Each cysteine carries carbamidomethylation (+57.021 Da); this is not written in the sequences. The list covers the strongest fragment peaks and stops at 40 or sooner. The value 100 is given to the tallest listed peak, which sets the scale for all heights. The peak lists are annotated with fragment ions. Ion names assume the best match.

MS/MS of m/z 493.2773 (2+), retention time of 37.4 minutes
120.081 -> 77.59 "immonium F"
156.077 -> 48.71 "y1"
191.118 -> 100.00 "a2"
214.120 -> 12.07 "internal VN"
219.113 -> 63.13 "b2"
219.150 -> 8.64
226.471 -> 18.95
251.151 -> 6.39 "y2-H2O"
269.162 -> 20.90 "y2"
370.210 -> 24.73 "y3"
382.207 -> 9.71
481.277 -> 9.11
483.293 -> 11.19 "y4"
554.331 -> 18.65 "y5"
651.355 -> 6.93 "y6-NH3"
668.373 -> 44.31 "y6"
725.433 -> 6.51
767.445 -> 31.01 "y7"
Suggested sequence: AFVNALTLH (secure, 99%)
Modifications: none; Error: +0.8 ppm; Cleavages seen: 7 of 8; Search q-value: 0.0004; Order not shown by the fragments: A1-F2

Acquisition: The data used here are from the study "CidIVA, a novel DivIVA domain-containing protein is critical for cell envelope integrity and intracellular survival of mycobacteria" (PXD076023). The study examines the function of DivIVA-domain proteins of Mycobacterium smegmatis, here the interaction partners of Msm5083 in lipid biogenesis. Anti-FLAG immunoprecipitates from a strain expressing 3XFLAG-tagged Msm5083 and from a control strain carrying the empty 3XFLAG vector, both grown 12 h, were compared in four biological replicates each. FLAG immunoprecipitation from cell lysates; reduction with TCEP, alkylation with iodoacetamide, trypsin digestion 16 h at 37 °C, C18 cleanup; LC-MS/MS on Orbitrap, Proteome Discoverer results. Recorded for this sample: organism: Mycobacterium smegmatis; material: cell lysate immunoprecipitate; treatment: anti-FLAG pull-down; time: 12 h growth. Protease for the digest: trypsin. The fragmentation method was HCD, and the measurements were made on orbitrap.